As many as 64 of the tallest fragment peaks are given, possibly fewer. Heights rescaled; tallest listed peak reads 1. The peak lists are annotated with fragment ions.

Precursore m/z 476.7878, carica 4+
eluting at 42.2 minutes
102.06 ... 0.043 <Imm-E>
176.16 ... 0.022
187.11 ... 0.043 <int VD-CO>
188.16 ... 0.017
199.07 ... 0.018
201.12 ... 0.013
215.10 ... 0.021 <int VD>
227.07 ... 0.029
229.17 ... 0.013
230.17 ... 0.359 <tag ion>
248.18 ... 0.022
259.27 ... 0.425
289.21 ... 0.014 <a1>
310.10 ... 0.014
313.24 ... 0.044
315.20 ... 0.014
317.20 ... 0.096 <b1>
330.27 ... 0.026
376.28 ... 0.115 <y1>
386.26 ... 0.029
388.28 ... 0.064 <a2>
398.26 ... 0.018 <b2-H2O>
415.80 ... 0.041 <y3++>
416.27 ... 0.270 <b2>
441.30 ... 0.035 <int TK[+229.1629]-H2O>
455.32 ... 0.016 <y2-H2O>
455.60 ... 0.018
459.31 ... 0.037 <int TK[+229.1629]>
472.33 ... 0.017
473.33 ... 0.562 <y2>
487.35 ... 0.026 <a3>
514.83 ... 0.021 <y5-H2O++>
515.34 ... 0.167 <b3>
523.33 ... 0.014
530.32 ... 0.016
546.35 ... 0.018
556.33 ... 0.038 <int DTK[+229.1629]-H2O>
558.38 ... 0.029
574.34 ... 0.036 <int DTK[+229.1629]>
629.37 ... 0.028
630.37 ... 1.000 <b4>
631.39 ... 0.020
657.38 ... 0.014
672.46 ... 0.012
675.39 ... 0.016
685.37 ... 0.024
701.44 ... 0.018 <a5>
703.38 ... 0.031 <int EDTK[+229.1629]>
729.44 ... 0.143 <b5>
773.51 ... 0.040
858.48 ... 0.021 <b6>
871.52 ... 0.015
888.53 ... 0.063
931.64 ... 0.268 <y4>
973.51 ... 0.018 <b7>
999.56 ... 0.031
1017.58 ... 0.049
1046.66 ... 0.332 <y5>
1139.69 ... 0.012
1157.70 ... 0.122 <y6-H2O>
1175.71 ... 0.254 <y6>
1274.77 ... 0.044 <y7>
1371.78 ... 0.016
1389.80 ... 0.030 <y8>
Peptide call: [+229.1629]-SVVDVEDTK[+229.1629]PK[+229.1629]
Match confidence: 99%
Molecular formula: C76[13C]12H149N16[15N]3O26
Theoretical neutral mass: 1903.1235 Da
Mass error: -0.7 ppm
Matched intensity: 79%
Cleavages seen: 10 of 10
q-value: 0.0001
Taxon: Bacillus subtilis

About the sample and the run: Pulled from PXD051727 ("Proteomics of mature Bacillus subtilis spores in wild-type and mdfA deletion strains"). Species: Bacillus subtilis PY79. Recorded for this sample: strain: PY79; material: mature spores; extract: high pH reversed-phase peptide fraction; fraction: 4. The proteins were cleaved with trypsin. Measured on Orbitrap Fusion.